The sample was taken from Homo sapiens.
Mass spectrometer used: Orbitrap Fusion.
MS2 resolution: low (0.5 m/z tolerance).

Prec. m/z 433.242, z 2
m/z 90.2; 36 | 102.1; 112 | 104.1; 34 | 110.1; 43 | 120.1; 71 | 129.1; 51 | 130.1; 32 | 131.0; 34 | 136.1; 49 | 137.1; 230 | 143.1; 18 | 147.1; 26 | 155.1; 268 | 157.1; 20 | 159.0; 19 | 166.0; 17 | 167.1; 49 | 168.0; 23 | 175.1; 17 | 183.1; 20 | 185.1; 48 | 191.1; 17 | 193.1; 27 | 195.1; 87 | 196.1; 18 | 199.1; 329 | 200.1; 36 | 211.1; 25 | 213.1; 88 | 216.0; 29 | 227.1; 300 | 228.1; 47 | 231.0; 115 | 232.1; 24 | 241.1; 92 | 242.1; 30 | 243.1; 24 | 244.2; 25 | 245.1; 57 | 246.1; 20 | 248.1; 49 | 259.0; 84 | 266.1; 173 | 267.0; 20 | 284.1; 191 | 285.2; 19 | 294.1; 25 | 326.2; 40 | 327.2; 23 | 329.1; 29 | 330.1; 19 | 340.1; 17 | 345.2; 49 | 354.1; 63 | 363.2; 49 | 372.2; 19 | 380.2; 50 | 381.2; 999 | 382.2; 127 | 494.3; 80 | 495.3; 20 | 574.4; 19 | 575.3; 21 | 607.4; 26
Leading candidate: EELIPEK[+8.0142]
P(correct): 99%
PTMs: a heavy SILAC label on K7
Intensity explained: 55%
Bonds covered: 5 of 6
Order taken from the database: none
Fragment assignments: 155.1: y1 +K[+8.0142]; 284.1: y2 +E; 381.2: y3 +P; 494.3: y4 +I; 607.4: y5 +L; 259.0: b2 +EE; 137.1: y1-H2O; 266.1: y2-H2O; 363.2: y3-H2O; 241.1: b2-H2O; 354.1: b3-H2O; 102.1: a1; 231.0: a2; 382.2: y3 13C; 495.3: y4 13C